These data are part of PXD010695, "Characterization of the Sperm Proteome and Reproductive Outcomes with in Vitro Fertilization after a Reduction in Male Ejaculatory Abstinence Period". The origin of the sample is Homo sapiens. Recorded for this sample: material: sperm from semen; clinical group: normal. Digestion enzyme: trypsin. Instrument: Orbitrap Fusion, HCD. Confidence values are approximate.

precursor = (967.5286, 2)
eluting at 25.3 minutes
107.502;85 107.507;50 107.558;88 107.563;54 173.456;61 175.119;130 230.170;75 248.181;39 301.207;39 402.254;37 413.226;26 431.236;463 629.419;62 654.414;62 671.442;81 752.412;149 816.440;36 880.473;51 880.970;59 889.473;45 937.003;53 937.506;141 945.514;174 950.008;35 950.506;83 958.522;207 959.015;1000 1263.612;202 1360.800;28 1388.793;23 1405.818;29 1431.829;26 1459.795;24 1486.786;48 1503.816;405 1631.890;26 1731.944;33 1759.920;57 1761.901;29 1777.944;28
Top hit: [TMT6plex]-ATIRPWSTFVDQQR
Match confidence: 99%
Also possible: none close
Monoisotopic mass: 1933.0373 Da
Error: +2.8 ppm
Matched intensity: 75%
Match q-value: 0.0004
Protein: Prenylated Rab acceptor protein 1 (RABAC1, Q9UI14)
Location: 40-53
Observed mass: 1933.043 Da
Assigned peaks: 175.119 (y1); 230.170 (tag ion); 301.207 (b1); 402.254 (b2); 413.226 (y3-H2O); 431.236 (y3); 654.414 (b4-NH3); 671.442 (b4); 752.412 (b11++); 816.440 (b12++); 880.473 (b13++); 880.970 (b13++ 13C); 958.522 (precursor-H2O++); 959.015 (precursor-NH3++); 1263.612 (y10); 1360.800 (a10); 1388.793 (b10); 1486.786 (b11-NH3); 1503.816 (b11); 1631.890 (b12); 1731.944 (a13); 1759.920 (b13)